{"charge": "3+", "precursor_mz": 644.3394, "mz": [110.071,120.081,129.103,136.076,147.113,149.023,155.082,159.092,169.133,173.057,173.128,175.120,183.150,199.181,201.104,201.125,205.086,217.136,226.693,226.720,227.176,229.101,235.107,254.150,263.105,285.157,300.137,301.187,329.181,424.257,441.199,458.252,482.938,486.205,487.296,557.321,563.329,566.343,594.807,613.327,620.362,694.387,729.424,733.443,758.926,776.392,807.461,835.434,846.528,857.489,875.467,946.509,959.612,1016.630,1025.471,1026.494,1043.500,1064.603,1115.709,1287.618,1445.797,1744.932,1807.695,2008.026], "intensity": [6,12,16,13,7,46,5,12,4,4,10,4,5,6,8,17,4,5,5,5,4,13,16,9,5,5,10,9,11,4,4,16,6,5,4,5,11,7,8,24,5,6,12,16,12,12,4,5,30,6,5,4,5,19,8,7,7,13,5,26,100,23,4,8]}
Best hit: ADPMAPGVQGSLLHVPWR, 0.99
Modified residues: none
Chemical formula: C87H135N25O23S
Theoretical neutral mass: 1929.9883 Da
Precursor error: +4.2 ppm
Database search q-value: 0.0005
From protein: Chromosome transmission fidelity protein 18 homolog (CHTF18, Q8WVB6)
Organism: Homo sapiens
Annotation: {"immonium H": 110.071, "immonium W": 159.092, "y1": 175.120, "internal PGV": 254.150, "internal GVQ": 285.157, "internal PMA": 300.137, "y3": 458.252, "b5": 486.205, "y4": 557.321, "y5": 694.387, "y14++": 758.926, "y6": 807.461, "y9": 1064.603, "y13": 1445.797, "y16": 1744.932}

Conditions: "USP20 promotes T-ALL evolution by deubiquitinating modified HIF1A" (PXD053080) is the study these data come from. The analysed material came from Homo sapiens. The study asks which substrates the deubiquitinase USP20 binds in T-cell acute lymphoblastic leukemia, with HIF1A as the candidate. Recorded for this sample: material: cell lysate immunoprecipitate; genotype: USP20-Flag overexpression; treatment: anti-Flag (USP20-Flag) pull-down. Digestion enzyme: trypsin. Analysis was carried out on Orbitrap Exploris 480. Processing: isotope clusters collapsed and converted to charge 1; other peaks left as measured.